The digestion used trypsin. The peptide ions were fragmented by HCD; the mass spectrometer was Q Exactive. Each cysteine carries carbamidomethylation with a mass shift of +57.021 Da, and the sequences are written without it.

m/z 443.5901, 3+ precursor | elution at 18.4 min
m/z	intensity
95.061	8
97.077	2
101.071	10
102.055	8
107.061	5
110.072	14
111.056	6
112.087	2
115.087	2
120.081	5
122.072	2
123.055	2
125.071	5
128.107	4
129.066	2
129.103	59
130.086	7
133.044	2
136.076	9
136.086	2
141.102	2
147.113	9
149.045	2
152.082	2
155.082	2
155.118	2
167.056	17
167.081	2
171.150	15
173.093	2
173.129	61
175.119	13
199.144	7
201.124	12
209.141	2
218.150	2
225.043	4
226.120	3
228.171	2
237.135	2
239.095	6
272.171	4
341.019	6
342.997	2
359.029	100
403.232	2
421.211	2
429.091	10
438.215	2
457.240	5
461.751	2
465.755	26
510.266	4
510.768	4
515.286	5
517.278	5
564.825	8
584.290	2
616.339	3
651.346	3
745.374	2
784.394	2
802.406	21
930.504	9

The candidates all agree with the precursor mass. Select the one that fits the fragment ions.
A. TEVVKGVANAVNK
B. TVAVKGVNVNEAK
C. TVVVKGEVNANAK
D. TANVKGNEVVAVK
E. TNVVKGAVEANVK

It's C: TVVVKGEVNANAK.

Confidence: confident
Assigned peaks: 102.055 -> immonium E, 129.103 -> y1-H2O, 130.086 -> y1-NH3, 147.113 -> y1, 173.129 -> a2, 201.124 -> b2, 218.150 -> y2, 403.232 -> y4, 457.240 -> y9-NH3++, 465.755 -> y9++, 515.286 -> y10++, 517.278 -> y5, 564.825 -> y11++, 616.339 -> y6, 745.374 -> y7, 784.394 -> y8-H2O, 802.406 -> y8, 930.504 -> y9